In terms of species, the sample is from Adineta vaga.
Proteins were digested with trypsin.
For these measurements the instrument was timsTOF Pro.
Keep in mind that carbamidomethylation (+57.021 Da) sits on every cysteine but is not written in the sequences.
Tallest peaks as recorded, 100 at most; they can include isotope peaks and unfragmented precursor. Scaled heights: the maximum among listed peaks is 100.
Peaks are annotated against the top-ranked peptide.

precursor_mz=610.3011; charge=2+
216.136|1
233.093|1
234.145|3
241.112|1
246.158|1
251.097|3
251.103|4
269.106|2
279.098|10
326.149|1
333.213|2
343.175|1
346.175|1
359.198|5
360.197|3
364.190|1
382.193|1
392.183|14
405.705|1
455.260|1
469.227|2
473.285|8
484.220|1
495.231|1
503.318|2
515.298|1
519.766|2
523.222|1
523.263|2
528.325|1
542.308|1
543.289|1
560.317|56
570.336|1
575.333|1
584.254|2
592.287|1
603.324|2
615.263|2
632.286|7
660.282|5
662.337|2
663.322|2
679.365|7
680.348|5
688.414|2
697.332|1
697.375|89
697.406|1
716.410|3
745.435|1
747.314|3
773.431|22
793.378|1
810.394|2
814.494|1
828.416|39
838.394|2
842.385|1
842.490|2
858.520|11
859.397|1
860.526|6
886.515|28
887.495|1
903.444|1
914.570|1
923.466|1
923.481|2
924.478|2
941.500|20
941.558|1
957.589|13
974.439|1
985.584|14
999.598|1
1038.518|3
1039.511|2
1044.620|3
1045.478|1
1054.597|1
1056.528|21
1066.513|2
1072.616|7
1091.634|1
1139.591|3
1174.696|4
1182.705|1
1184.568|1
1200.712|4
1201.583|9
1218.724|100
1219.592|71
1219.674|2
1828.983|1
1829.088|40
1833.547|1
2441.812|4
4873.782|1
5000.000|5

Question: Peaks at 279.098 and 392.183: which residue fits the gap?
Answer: The gap equals 113.085 and corresponds to leucine or isoleucine (L/I), which has a residue mass of 113.084.

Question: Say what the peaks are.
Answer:
ion	m/z
y2	246.158
y4	473.285
y5	560.317
y6	697.375
y7	828.416
y8	941.500
y9	1056.528
b2	279.098
b3	392.183
b4	523.222
b5	660.282
b6	747.314
b8	974.439
b9	1045.478
y3-NH3	343.175
y5-H2O	542.308
y5-NH3	543.289
y6-H2O	679.365
y6-NH3	680.348
y7-H2O^2+	405.705
y8-H2O	923.481
y8-NH3	924.478
y9-H2O	1038.518
y9-H2O^2+	519.766
b7-H2O	842.385
a2	251.103
a3	364.190
a4	495.231
a5	632.286
parent	1219.592
internal-MH-CO	241.112
internal-MH	269.106
internal-LMH	382.193
internal-LMHS	469.227

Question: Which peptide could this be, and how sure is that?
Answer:
  YDLMHSINAR [99%]
Probable second peptide in the scan: TTRPFLGLVSK [z=2] - y2 234.145, y3 333.213, y5 503.318, b5 603.324, b6 716.410, b7 773.431, y8 860.526, b8 886.515, b9 985.584, b10 1072.616